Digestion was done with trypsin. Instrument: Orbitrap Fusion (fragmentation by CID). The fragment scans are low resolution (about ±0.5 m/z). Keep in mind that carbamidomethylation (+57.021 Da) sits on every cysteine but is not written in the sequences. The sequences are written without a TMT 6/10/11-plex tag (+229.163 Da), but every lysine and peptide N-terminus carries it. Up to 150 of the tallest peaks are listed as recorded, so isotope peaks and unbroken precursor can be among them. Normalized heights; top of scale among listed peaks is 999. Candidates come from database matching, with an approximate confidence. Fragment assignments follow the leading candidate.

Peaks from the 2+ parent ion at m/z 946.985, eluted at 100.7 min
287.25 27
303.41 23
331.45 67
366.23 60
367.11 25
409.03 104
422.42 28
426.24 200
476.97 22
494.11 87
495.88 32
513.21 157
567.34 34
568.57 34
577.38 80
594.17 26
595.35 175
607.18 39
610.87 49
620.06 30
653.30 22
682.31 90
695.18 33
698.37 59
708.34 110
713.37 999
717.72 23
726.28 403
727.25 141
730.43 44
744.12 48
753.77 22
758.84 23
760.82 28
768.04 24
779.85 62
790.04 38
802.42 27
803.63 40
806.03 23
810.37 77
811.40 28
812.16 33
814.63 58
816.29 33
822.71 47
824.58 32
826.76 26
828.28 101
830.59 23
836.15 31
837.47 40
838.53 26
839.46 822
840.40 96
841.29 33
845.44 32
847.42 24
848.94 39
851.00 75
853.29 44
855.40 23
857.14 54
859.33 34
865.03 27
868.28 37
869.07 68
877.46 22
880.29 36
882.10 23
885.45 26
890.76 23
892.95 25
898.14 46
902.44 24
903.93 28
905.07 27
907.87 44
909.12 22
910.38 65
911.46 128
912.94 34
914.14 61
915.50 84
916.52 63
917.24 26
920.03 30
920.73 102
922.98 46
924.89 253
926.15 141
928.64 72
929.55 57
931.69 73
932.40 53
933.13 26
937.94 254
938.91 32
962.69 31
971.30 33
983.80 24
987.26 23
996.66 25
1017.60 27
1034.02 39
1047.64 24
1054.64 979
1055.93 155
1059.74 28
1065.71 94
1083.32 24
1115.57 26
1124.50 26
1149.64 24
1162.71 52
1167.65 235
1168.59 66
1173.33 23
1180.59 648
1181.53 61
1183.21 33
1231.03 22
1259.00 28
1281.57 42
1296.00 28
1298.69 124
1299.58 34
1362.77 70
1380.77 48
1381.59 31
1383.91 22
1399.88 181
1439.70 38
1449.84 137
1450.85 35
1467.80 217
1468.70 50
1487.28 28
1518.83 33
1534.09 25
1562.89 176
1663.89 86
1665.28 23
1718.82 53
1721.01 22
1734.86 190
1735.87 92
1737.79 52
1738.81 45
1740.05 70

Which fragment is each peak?
ion	m/z
y4	426.24
b2	494.11
y5	513.21
a3	567.34
b3-H2O	577.38
b3	595.35
a4	698.37
b4-H2O	708.34
y7	713.37
b4	726.28
b4+i	727.25
y8	828.28
b5	839.46
b5+i	840.40
precursor-H2O(2+)	937.94
b7-H2O	1047.64
y10	1054.64
b7	1065.71
y11-H2O	1149.64
y11	1167.65
y11+i	1168.59
b8	1180.59
b8+i	1181.53
y12	1298.69
y12+i	1299.58
b10-H2O	1362.77
b10	1380.77
y13	1399.88
b11-H2O	1449.84
b11-H2O+i	1450.85
b11	1467.80
b11+i	1468.70
y14	1562.89
b14	1718.82

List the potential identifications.
1. TYTMLPEDTVSPPGR - 99%

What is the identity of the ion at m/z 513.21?
Ion: y5. m/z: 513.21. Corresponds to the last 5 residues (SPPGR), charge 1+.